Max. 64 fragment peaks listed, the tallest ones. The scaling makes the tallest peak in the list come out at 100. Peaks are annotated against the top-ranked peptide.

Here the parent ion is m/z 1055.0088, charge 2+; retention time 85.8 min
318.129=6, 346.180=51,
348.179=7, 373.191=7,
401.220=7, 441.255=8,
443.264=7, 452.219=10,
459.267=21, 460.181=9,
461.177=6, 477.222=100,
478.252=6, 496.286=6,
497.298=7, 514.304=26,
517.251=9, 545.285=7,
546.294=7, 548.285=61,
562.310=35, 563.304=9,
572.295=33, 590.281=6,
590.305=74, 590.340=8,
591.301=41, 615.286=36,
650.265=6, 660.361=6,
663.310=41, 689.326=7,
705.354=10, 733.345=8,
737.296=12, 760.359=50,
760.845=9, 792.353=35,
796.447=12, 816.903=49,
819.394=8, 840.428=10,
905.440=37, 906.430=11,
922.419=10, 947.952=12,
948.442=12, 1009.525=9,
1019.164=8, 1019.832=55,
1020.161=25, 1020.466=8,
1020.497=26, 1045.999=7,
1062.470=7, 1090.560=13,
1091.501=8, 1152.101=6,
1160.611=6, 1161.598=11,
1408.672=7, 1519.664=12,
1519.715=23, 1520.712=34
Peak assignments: 346.180 -> b3 | 477.222 -> b4 | 545.285 -> y9++ | 548.285 -> y4 | 562.310 -> a5 | 572.295 -> b5-H2O | 590.305 -> b5 | 615.286 -> internal PADM(ox)AL | 663.310 -> y5 | 760.359 -> y13++ | 792.353 -> y6 | 816.903 -> y14++ | 905.440 -> y7 | 947.952 -> y16++ | 1020.466 -> b9 | 1045.999 -> precursor-H2O++ | 1091.501 -> b10 | 1519.715 -> y13 | 1520.712 -> y13 isotope
Likeliest peptide: TLMMLPADM(ox)ALIEDPEFR
Conf.: 99%
Elemental formula: C92H149N21O29S3 | Intensity explained: 58% | Bond coverage: 10 of 17 | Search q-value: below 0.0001 | Observed mass: 2108.003 Da

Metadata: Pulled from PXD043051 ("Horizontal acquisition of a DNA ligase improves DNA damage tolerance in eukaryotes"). Material from Adineta vaga was analysed. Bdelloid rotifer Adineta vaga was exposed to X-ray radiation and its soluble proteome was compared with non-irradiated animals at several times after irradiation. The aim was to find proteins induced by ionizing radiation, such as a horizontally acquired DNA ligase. Conditions of this sample: material: whole animal soluble protein extract. The sample was digested using trypsin. What were the spectra measured on? timsTOF Pro.